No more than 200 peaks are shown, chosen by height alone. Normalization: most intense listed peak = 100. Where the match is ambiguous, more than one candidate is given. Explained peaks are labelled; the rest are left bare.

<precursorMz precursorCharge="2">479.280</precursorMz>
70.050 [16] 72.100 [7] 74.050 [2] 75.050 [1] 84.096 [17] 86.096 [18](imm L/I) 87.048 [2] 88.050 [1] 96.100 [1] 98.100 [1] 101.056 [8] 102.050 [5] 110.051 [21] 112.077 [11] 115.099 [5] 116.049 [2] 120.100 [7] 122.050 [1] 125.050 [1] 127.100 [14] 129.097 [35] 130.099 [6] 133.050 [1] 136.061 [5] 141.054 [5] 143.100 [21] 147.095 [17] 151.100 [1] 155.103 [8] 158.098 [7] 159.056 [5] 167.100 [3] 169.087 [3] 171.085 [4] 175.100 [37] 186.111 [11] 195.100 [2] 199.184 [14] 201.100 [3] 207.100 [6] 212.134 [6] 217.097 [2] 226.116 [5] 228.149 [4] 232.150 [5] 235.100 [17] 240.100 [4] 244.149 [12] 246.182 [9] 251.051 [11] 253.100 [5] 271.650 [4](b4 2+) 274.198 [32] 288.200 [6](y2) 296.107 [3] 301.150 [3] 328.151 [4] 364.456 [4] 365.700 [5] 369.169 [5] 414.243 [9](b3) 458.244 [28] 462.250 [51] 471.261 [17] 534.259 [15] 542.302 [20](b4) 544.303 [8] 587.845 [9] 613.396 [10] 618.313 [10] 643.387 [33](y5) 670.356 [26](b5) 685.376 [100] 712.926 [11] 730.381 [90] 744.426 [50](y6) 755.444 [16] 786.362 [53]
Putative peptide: [Carbamidomethyl]-RTVQQLR
Chance of being right: 60%
Measured neutral mass: 956.545 Da

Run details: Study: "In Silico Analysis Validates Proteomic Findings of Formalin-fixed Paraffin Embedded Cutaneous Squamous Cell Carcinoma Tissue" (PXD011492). Material from Homo sapiens was analysed. Conditions of this sample: material: skin tissue, formalin-fixed paraffin-embedded, laser-capture microdissected; clinical group: normal skin. The peptides result from digestion with trypsin. What were the spectra measured on? LTQ Orbitrap.